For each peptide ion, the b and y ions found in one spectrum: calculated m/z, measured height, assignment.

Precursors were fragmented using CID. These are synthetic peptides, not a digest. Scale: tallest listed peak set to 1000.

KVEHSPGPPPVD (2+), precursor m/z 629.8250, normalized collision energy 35
(330.166; 80) y3, (357.213; 40) b3, (416.719; 20) b8²⁺
(427.219; 250) y4, (465.246; 150) b9²⁺, (494.272; 270) b4
(513.772; 170) b10²⁺, (524.271; 230) y5, (563.306; 1000) b11²⁺
(581.293; 360) y6, (678.346; 490) y7, (735.378; 150) b7
(765.378; 290) y8, (832.431; 180) b8, (902.437; 100) y9
(929.484; 150) b9, (1031.479; 50) y10, (1130.548; 40) y11

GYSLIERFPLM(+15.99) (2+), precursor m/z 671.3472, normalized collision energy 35
(221.092; 20) b2, (279.137; 40) y2, (308.124; 70) b3
(376.190; 560) y3, (421.208; 100) b4, (461.247; 50) y7²⁺
(517.789; 50) y8²⁺, (523.258; 420) y4, (532.282; 60) b9²⁺
(534.292; 220) b5, (561.305; 210) y9²⁺, (588.824; 60) b10²⁺
(642.836; 110) y10²⁺, (663.335; 60) b6, (679.360; 300) y5
(808.402; 1000) y6, (819.436; 420) b7, (921.486; 540) y7
(966.504; 930) b8, (1034.570; 60) y8, (1063.557; 30) b9
(1121.602; 50) y9, (1176.641; 250) b10

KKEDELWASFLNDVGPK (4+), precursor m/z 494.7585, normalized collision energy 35
(301.187; 80) y3, (315.658; 60) b5²⁺, (363.185; 60) b9³⁺
(372.200; 130) b6²⁺, (400.255; 40) y4, (412.208; 20) b10³⁺
(445.243; 70) y8²⁺, (449.903; 230) b11³⁺, (465.240; 10) b7²⁺
(500.759; 20) b8²⁺, (515.282; 70) y5, (526.260; 50) b13³⁺
(544.275; 210) b9²⁺, (559.282; 70) b14³⁺, (578.290; 20) b15³⁺
(617.809; 1000) b10²⁺, (629.325; 460) y6, (630.309; 160) b5
(674.351; 140) b11²⁺, (731.372; 20) b12²⁺, (742.409; 70) y7
(743.393; 40) b6, (788.886; 80) b13²⁺

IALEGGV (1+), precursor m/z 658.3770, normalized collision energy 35
(185.128; 20) b2, (232.129; 60) y3, (298.213; 220) b3
(361.172; 410) y4, (427.255; 930) b4, (474.256; 940) y5
(484.277; 470) b5, (541.298; 1000) b6, (545.293; 110) y6

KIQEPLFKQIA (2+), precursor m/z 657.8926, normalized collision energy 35
(203.139; 10) y2, (242.186; 60) b2, (331.198; 50) y3
(355.216; 10) b6²⁺, (370.245; 180) b3, (459.293; 130) y4
(492.797; 50) b8²⁺, (499.287; 230) b4, (556.827; 510) b9²⁺
(593.845; 20) y10²⁺, (596.340; 70) b5, (606.361; 80) y5
(613.369; 1000) b10²⁺, (709.424; 150) b6, (719.445; 10) y6
(816.498; 380) y7, (856.493; 440) b7, (945.540; 60) y8
(984.588; 530) b8, (1073.599; 50) y9, (1112.646; 40) b9
(1186.683; 70) y10

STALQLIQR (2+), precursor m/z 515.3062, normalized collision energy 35
(175.119; 230) y1, (189.087; 100) b2, (260.124; 210) b3
(303.178; 590) y2, (329.206; 50) y5²⁺, (373.208; 330) b4
(385.748; 50) y6²⁺, (416.262; 620) y3, (421.266; 340) y7²⁺
(471.790; 30) y8²⁺, (501.267; 220) b5, (529.346; 690) y4
(614.351; 330) b6, (657.404; 1000) y5, (727.435; 350) b7
(770.488; 390) y6, (841.525; 490) y7, (855.493; 350) b8

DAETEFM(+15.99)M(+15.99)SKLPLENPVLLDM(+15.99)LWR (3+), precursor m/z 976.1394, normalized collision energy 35
(311.163; 20) y4²⁺, (316.114; 10) b3, (361.198; 160) y2
(368.676; 10) y5²⁺, (417.162; 20) b4, (425.218; 30) y6²⁺
(474.282; 50) y3, (481.760; 20) y7²⁺, (546.204; 40) b5
(579.821; 300) y9²⁺, (601.739; 60) b10²⁺, (621.318; 150) y4
(636.842; 40) y10²⁺, (658.281; 60) b11²⁺, (693.273; 40) b6
(701.363; 70) y11²⁺, (706.807; 70) b12²⁺, (736.345; 780) y5
(757.905; 30) y12²⁺, (763.349; 140) b13²⁺, (806.432; 880) y13²⁺
(827.871; 280) b14²⁺, (840.308; 90) b7, (849.429; 730) y6
(862.974; 360) y14²⁺, (884.892; 610) b15²⁺, (927.021; 150) y15²⁺
(933.418; 180) b16²⁺, (962.513; 720) y7, (982.953; 60) b17²⁺
(987.343; 40) b8, (1039.495; 570) b18²⁺, (1044.055; 110) y17²⁺
(1061.581; 150) y8, (1074.375; 90) b9, (1096.037; 550) b19²⁺
(1117.573; 120) y18²⁺, (1153.550; 60) b20²⁺, (1158.634; 1000) y9
(1191.107; 210) y19²⁺, (1202.470; 160) b10, (1227.068; 30) b21²⁺
(1255.628; 110) y20²⁺, (1272.677; 320) y10, (1283.610; 350) b22²⁺
(1306.152; 90) y21²⁺, (1315.554; 810) b11, (1370.673; 20) y22²⁺
(1376.650; 270) b23²⁺, (1401.719; 60) y11, (1412.607; 20) b12
(1514.804; 50) y12, (1525.691; 90) b13, (1611.856; 70) y13
(1654.734; 70) b14, (1768.777; 90) b15

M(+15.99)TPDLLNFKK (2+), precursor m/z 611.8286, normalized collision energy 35
(249.090; 194) b2, (422.276; 16) y3, (461.170; 81) b4
(487.787; 274) y8²⁺, (536.319; 81) y4, (538.311; 32) y9²⁺
(574.254; 32) b5, (649.403; 81) y5, (762.487; 210) y6
(877.514; 48) y7, (948.450; 32) b8, (974.567; 1000) y8
(1076.544; 65) b9

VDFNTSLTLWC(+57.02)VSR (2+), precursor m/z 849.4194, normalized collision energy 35
(262.151; 90) y2, (361.219; 50) y3, (476.214; 40) b4
(521.250; 760) y4, (561.292; 10) y9²⁺, (577.262; 80) b5
(611.816; 10) y10²⁺, (664.294; 50) b6, (707.329; 1000) y5
(742.372; 190) y12²⁺, (777.378; 190) b7, (820.413; 460) y6
(878.425; 70) b8, (921.461; 870) y7, (991.509; 240) b9
(1034.545; 270) y8, (1121.577; 420) y9, (1177.589; 290) b10
(1222.625; 170) y10, (1336.668; 70) y11, (1337.620; 70) b11
(1436.688; 120) b12, (1483.736; 20) y12, (1523.720; 70) b13

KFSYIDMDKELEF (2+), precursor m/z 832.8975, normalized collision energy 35
(276.171; 60) b2, (295.129; 20) y2, (363.203; 30) b3
(408.213; 20) y3, (500.726; 90) b8²⁺, (526.266; 90) b4
(537.255; 20) y4, (564.773; 10) b9²⁺, (629.295; 100) b10²⁺
(639.350; 430) b5, (665.350; 230) y5, (685.837; 300) b11²⁺
(750.358; 1000) b12²⁺, (754.377; 460) b6, (768.850; 30) y12²⁺
(780.377; 130) y6, (885.417; 260) b7, (911.418; 330) y7
(1000.444; 500) b8, (1026.445; 370) y8, (1128.539; 210) b9
(1139.529; 170) y9, (1257.582; 180) b10, (1302.592; 90) y10
(1370.666; 350) b11, (1389.624; 240) y11, (1499.709; 20) b12
(1536.693; 200) y12

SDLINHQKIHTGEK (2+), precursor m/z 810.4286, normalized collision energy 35
(316.150; 90) b3, (333.177; 90) y3, (429.234; 40) b4
(434.225; 260) y4, (525.291; 10) b9²⁺, (539.294; 50) y9²⁺
(543.277; 20) b5, (571.283; 310) y5, (593.820; 20) b10²⁺
(596.315; 140) y10²⁺, (644.344; 90) b11²⁺, (652.857; 120) y11²⁺
(672.855; 20) b12²⁺, (680.336; 150) b6, (684.367; 210) y6
(709.399; 1000) y12²⁺, (737.376; 570) b13²⁺, (766.913; 30) y13²⁺
(936.490; 140) b8, (940.521; 160) y8, (1049.574; 130) b9
(1077.580; 210) y9, (1186.633; 190) b10, (1191.623; 160) y10
(1287.680; 70) b11, (1304.707; 20) y11, (1344.702; 10) b12

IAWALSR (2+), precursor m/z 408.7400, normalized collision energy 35
(175.119; 10) y1, (185.128; 340) b2, (262.151; 70) y2
(316.679; 330) y5²⁺, (371.208; 130) b3, (375.235; 180) y3
(442.245; 110) b4, (446.272; 250) y4, (555.329; 50) b5
(632.352; 1000) y5, (703.389; 90) y6